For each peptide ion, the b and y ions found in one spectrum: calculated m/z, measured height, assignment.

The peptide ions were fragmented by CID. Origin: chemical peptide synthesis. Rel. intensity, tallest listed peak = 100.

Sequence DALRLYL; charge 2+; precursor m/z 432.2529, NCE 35
132.102 17 y1
187.071 20 b2
228.632 1 b4²⁺
295.165 22 y2
300.155 9 b3
339.221 3 y5²⁺
366.706 50 b6²⁺
374.739 3 y6²⁺
408.249 11 y3
456.257 12 b4
564.350 27 y4
569.341 28 b5
677.434 50 y5
732.404 100 b6

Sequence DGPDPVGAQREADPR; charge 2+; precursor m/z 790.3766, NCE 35
272.172 54 y2
598.313 27 y11²⁺
732.863 55 y14²⁺
1122.517 1 b11
1193.555 19 b12
1308.582 100 b13
1310.645 3 y12

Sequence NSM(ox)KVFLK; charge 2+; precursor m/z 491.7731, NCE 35
147.113 30 y1
202.082 20 b2
253.670 40 y4²⁺
260.197 30 y2
349.118 20 b3
391.236 40 y6²⁺
407.265 100 y3
418.720 10 b7²⁺
434.752 90 y7²⁺
477.213 40 b4
506.334 50 y4
576.281 40 b5
634.429 30 y5
723.349 40 b6
781.464 40 y6
836.433 90 b7

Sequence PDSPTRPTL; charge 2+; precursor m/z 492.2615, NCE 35
213.087 55 b2
233.150 3 y2
300.119 45 b3
330.202 25 y3
342.706 6 y6²⁺
386.222 13 y7²⁺
397.172 1 b4
426.714 52 b8²⁺
443.735 3 y8²⁺
486.303 4 y4
587.351 12 y5
654.321 24 b6
684.404 82 y6
771.436 100 y7
852.421 9 b8
886.463 21 y8

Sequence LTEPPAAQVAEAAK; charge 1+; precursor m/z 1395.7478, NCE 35
588.335 3 y6
680.361 1 b7
716.394 4 y7
787.431 4 y8
808.420 4 b8
858.468 2 y9
907.488 9 b9
955.521 3 y10
978.525 4 b10
1052.573 100 y11
1107.568 12 b11
1178.605 11 b12
1181.616 8 y12
1249.642 12 b13
1282.664 2 y13

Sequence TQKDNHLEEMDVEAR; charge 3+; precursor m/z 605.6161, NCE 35
175.119 2 y1
230.114 12 b2
246.156 21 y2
358.208 2 b3
360.671 3 y6²⁺
362.672 9 b6²⁺
375.199 7 y3
419.214 15 b7²⁺
425.192 3 y7²⁺
473.235 13 b4
474.267 25 y4
483.736 23 b8²⁺
489.713 5 y8²⁺
546.255 4 y9²⁺
548.257 26 b9²⁺
587.278 45 b5
589.294 27 y5
613.777 6 b10²⁺
614.785 4 y10²⁺
671.291 46 b11²⁺
720.334 29 y6
724.337 9 b6
729.320 23 y12²⁺
785.346 37 b13²⁺
793.367 100 y13²⁺
820.865 5 b14²⁺
837.421 4 b7
849.377 32 y7
857.397 3 y14²⁺
966.464 5 b8
978.420 38 y8
1091.504 6 y9
1095.506 1 b9

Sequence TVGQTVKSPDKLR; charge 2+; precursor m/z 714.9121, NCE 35
258.145 2 b3
288.203 5 y2
358.208 2 y6²⁺
386.203 7 b4
416.298 92 y3
422.256 6 y7²⁺
471.790 3 y8²⁺
487.251 7 b5
507.267 2 b10²⁺
522.314 8 y9²⁺
531.325 12 y4
571.314 1 b11²⁺
586.320 21 b6
614.854 100 y11²⁺
627.856 3 b12²⁺
628.378 50 y5
664.388 12 y12²⁺
801.446 17 b8
843.505 82 y7
898.499 1 b9
942.573 36 y8
1013.526 39 b10
1043.621 36 y9
1141.621 3 b11
1228.701 11 y11
1254.705 7 b12

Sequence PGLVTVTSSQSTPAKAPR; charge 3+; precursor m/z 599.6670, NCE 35
268.166 16 b3
272.172 2 y2
320.200 4 y6²⁺
343.209 3 y3
367.234 13 b4
370.724 2 y7²⁺
414.240 1 y8²⁺
468.282 5 b5
471.304 2 y4
478.270 2 y9²⁺
521.786 4 y10²⁺
542.341 3 y5
565.302 16 y11²⁺
567.350 6 b6
615.826 19 y12²⁺
639.394 12 y6
665.360 28 y13²⁺
668.398 2 b7
715.884 100 y14²⁺
740.441 2 y7
765.418 49 y15²⁺
821.960 17 y16²⁺
827.473 4 y8
850.471 23 y17²⁺

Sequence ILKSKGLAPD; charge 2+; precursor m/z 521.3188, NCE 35
227.175 12 b2
231.098 77 y2
285.702 1 b5²⁺
302.135 14 y3
344.187 3 y7²⁺
355.270 4 b3
370.755 1 b7²⁺
406.274 4 b8²⁺
408.235 82 y8²⁺
415.219 5 y4
442.302 10 b4
454.800 29 b9²⁺
464.777 40 y9²⁺
472.240 13 y5
570.397 6 b5
600.335 12 y6
627.419 4 b6
687.367 48 y7
740.503 19 b7
811.540 100 b8
815.462 67 y8
908.593 1 b9
928.546 6 y9

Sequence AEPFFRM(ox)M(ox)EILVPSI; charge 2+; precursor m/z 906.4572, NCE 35
316.187 34 y3
415.255 4 y4
528.339 1 y5
642.791 4 b10²⁺
684.357 3 y11²⁺
699.333 23 b11²⁺
748.867 52 b12²⁺
797.394 4 b13²⁺
806.417 5 y13²⁺
840.910 4 b14²⁺
1171.491 1 b9
1284.575 5 b10
1397.659 9 b11
1496.728 100 b12

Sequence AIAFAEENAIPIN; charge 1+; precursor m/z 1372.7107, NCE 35
732.356 1 b7
846.399 7 b8
899.447 3 y8
917.436 33 b9
1030.520 100 b10
1127.573 2 b11
1240.657 10 b12